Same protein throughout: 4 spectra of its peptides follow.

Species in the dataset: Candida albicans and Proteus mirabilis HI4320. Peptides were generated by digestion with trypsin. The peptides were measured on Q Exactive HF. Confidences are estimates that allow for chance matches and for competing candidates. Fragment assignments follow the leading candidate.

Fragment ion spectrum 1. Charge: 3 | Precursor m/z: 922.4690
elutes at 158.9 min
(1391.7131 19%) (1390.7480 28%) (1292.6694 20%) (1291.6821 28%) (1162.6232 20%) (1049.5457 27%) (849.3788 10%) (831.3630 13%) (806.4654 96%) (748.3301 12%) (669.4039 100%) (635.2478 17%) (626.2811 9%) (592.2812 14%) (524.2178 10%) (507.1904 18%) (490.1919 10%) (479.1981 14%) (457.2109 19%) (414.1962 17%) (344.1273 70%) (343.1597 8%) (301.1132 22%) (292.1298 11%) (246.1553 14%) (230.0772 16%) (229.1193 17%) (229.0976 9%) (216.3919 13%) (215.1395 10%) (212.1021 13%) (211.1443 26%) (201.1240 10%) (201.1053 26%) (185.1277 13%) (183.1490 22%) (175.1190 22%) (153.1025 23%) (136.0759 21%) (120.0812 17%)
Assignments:
669.4039: y6
806.4654: y7
344.1273: internal PMD
1390.7480: y12
1291.6821: y11
1049.5457: y9
211.1443: b2
183.1490: a2
175.1190: y1
301.1132: internal NDA
136.0759: Y immonium
1162.6232: y10
457.2109: b4
507.1904: internal PMDY
229.1193: internal VE
414.1962: internal INDA
635.2478: internal PMDYQ
230.0772: internal ND
246.1553: y2
185.1277: internal AI
212.1021: internal PN
831.3630: b7-H2O
748.3301: b6
292.1298: internal YQ
201.1240: internal VE-CO
849.3788: b7
215.1395: internal TI
343.1597: internal IND
Proposed sequence: LPMDYQTINDAIVELQDHPNLVAR
How sure: almost certain, 99%

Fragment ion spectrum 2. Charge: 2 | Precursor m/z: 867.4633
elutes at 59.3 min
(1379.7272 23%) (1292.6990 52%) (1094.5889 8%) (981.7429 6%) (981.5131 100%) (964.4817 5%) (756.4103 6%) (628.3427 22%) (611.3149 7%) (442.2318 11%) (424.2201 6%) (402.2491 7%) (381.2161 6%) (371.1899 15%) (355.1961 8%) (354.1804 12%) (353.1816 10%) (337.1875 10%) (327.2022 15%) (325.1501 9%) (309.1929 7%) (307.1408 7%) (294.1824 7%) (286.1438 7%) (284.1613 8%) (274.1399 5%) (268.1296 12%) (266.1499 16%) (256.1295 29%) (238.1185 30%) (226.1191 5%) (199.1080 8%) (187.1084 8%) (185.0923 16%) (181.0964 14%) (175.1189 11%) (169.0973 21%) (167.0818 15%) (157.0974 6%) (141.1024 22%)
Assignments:
981.5131: y8
1292.6990: y11
238.1185: b3-H2O
256.1295: b3
1379.7272: y12
141.1024: a2
628.3427: y5
169.0973: b2
266.1499: internal PSV-H2O
185.0923: internal PS
371.1899: internal PSVS
167.0818: internal PS-H2O
327.2022: a4
181.0964: internal PT-H2O
354.1804: internal PQQ
175.1189: y1
442.2318: b5
337.1875: b4-H2O
284.1613: internal PSV
355.1961: b4
187.1084: internal SV
199.1080: internal PT
1094.5889: y9
402.2491: y3
611.3149: y5-NH3
756.4103: y6
157.0974: internal PS-CO
424.2201: b5-H2O
964.4817: y8-NH3
226.1191: internal PQ
274.1399: internal SVS
Proposed sequence: APSVSPTIPQQPEVQR
How sure: almost certain, 99%

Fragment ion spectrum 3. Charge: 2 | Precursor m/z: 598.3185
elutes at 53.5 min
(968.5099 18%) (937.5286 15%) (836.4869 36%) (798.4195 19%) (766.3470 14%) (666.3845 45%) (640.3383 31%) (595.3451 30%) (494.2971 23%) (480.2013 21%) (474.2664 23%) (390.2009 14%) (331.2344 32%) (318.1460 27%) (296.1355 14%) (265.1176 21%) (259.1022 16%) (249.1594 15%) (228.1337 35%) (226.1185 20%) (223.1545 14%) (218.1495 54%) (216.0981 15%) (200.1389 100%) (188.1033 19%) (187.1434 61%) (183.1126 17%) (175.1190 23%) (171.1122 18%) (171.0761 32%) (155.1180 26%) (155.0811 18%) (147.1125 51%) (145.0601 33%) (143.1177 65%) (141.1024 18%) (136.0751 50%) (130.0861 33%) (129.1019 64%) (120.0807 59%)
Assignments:
200.1389: y2-H2O
129.1019: y1-H2O
218.1495: y2
147.1125: y1
136.0751: Y immonium
666.3845: y6
836.4869: y8
130.0861: y1-NH3
145.0601: b2
331.2344: y3
595.3451: y5
494.2971: y4
259.1022: b3
937.5286: y9
Proposed sequence: SGNTGLATYLAK
How sure: almost certain, 99%

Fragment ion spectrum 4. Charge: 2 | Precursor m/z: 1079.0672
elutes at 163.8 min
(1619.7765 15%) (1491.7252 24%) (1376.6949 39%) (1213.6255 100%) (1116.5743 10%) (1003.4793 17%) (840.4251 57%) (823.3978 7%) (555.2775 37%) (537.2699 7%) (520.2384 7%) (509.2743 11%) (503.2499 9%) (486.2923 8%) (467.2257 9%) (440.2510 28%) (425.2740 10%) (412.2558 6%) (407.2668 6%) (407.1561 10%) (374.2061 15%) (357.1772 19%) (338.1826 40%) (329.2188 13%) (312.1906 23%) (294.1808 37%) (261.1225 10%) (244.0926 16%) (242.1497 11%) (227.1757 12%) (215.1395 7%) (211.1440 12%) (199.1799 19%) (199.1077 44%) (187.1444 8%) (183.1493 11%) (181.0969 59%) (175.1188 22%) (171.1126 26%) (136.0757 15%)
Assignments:
1213.6255: y9
181.0969: internal PT-H2O
840.4251: y6
199.1077: internal PT
338.1826: y2
1376.6949: y10
555.2775: internal PTLQD
294.1808: internal LPT-H2O
440.2510: internal PTLQ
171.1126: internal PT-CO
1491.7252: y11
312.1906: internal LPT
175.1188: y1
357.1772: internal LQD
199.1799: a2
244.0926: internal QD
1619.7765: y12
136.0757: Y immonium
374.2061: internal YPL
227.1757: b2
211.1440: internal LP
183.1493: internal LP-CO
242.1497: internal LQ
407.1561: internal QDY
261.1225: internal YP
425.2740: b4
1116.5743: y8
503.2499: internal PYLE
467.2257: y3
187.1444: internal TL-CO
823.3978: y6-NH3
215.1395: internal TL
537.2699: internal YPLY
520.2384: internal LQDY
407.2668: b4-H2O
Proposed sequence: LLPTLQDYPLYPYLEYR
How sure: almost certain, 99%

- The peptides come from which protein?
  peptidoglycan lytic exotransglycosylase (slt, B4EY49, Proteus mirabilis).

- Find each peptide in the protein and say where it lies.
  LLPTLQDYPLYPYLEYR (51-67), SGNTGLATYLAK (190-201), LPMDYQTINDAIVELQDHPNLVAR (203-226), APSVSPTIPQQPEVQR (393-408).

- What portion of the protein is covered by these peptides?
  A total of 69 of 639 residues (11%).